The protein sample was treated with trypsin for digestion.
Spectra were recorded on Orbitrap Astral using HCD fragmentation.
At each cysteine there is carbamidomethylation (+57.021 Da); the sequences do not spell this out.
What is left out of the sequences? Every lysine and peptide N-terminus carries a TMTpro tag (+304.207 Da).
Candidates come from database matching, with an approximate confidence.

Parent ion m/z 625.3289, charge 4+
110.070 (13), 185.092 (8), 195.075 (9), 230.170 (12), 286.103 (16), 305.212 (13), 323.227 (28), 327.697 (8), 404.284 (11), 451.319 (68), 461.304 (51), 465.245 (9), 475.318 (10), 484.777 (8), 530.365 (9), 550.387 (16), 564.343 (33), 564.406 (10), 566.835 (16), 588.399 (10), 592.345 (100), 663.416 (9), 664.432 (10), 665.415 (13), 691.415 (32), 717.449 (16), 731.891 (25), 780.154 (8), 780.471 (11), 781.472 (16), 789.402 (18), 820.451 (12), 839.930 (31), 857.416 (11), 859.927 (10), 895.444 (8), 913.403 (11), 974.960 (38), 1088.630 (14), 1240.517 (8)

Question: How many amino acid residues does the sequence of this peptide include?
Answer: It contains 17 residues.

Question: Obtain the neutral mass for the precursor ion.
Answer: 2497.286 Da; that is (m/z − 1.00728) times 4.

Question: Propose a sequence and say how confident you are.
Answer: VGMVETN(deam)SQDRPVDDVK
Certainty: very strong

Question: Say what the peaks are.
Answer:
305.212: intact tag
404.284: b1
451.319: y1
461.304: b2
550.387: y2
564.343: a3
566.835: y7++
592.345: b3
663.416: a4
665.415: y3
691.415: b4
731.891: y10++
789.402: y11++
820.451: b5
839.930: y12++
859.927: b13++
895.444: y13-H2O++
974.960: b15++

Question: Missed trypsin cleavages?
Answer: Zero.

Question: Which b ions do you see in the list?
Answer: b1, b2, b3, b4, b5, b13 and b15.